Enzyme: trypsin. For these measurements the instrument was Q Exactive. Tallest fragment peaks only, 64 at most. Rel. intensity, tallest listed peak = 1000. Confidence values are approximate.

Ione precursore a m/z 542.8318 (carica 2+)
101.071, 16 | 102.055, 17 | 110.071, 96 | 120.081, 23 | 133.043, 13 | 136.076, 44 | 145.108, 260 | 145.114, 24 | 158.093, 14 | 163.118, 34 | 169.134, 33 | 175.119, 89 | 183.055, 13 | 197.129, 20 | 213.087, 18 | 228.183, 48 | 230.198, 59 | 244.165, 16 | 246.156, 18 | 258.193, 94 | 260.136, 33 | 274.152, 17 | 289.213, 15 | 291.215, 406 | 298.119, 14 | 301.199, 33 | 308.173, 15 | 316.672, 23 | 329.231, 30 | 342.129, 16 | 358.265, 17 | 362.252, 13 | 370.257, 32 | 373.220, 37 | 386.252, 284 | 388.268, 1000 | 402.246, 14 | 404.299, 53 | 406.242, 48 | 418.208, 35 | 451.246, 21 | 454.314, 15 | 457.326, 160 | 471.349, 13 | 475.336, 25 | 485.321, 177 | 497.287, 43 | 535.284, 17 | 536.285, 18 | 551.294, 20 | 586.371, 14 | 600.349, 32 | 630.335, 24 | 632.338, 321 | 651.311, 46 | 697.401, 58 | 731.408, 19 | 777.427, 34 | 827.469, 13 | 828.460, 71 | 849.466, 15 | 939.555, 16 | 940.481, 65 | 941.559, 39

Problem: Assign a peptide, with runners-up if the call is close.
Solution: {"[iTRAQ4plex]-LAGVPDPK[iTRAQ4plex]": 0.98}

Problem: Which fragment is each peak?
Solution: 145.11 cleaved tag, 169.13 int(VP-CO), 197.13 int(VP), 213.09 int(PD), 230.20 a1, 258.19 b1, 291.22 y1, 329.23 b2, 370.26 y2-H2O, 386.25 b3, 388.27 y2, 457.33 a4, 485.32 b4, 600.35 y4, 697.40 b6, 827.47 y7

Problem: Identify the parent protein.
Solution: Glycerol-3-phosphate phosphatase (Pgp, Q8CHP8), residues 113 to 120.

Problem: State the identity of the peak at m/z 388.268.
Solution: The peak at m/z 388.268 comes from y2, that is, the last 2 residues (PK), charge 1+.

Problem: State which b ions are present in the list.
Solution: b1, b2, b3, b4 and b6.

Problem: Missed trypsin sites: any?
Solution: There are none.